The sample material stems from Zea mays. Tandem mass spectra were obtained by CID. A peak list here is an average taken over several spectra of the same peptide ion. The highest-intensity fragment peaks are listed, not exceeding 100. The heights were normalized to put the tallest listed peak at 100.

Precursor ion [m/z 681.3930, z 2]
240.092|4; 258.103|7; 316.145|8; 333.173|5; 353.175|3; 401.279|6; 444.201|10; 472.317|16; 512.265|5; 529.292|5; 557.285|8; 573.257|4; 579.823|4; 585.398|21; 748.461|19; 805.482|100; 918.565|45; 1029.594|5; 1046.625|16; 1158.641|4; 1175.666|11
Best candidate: SVEQLGYIALLR
P(correct): 0.99
Competing matches: none in contention
Backbone bonds with an ion: 8 of 11 | Residues whose order the peaks leave open: S1-V2, L10-R12
Explained peaks: y3 at 401.279 | y4 at 472.317 | y5 at 585.398 | y6 at 748.461 | y7 at 805.482 | y8 at 918.565 | y9 at 1046.625 | y10 at 1175.666 | b3 at 316.145 | b4 at 444.201 | b5 at 557.285 | y9-NH3 at 1029.594 | y10-NH3 at 1158.641 | y10-NH3(2+) at 579.823 | a5 at 529.292 | internal EQ-H2O at 240.092 | internal EQ at 258.103